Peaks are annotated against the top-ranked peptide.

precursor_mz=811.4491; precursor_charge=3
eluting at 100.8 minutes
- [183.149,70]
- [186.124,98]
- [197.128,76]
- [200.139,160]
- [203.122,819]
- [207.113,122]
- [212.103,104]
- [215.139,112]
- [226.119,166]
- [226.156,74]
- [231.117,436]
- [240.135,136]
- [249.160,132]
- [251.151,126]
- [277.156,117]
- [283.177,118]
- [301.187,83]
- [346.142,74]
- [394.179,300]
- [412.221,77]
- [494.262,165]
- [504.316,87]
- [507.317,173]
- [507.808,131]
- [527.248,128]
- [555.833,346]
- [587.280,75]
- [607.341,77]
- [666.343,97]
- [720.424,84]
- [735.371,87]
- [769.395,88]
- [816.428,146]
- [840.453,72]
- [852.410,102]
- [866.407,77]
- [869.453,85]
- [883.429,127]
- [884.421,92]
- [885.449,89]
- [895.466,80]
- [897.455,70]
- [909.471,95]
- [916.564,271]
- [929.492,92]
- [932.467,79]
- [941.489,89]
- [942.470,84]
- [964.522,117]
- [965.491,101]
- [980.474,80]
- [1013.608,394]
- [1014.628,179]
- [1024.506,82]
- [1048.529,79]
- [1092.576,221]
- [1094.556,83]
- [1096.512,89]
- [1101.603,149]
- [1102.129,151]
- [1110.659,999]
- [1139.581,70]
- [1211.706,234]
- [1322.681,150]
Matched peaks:
m/z 494.262: y4
m/z 607.341: y5
m/z 720.424: y6
m/z 916.564: y8
m/z 1013.608: y9
m/z 1110.659: y10
m/z 555.833: y10²⁺
m/z 1211.706: y11
m/z 1101.603: y19²⁺
m/z 231.117: b2
m/z 394.179: b3
m/z 852.410: b7
m/z 965.491: b8
m/z 1322.681: b11
m/z 203.122: a2
m/z 197.128: internal PV
m/z 249.160: internal YL-CO
m/z 277.156: internal YL
m/z 346.142: internal LEC
m/z 504.316: internal PPPVL
Sequence: MVYLLECLQKTPPPVLIFAEK, 99%
Modifications: none
Precursor mass error: -0.2 ppm
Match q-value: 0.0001
From protein: Probable ATP-dependent RNA helicase DDX41 (Ddx41, Q91VN6)
Residues: 421-441
Order not shown by the fragments: M1-V2, L4-C7, Q9-K10, P14-V15, F18-K21

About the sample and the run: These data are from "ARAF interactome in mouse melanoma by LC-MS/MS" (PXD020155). The analysed material came from Mus musculus. Protease for the digest: trypsin. Acquisition: HCD on Q Exactive HF-X.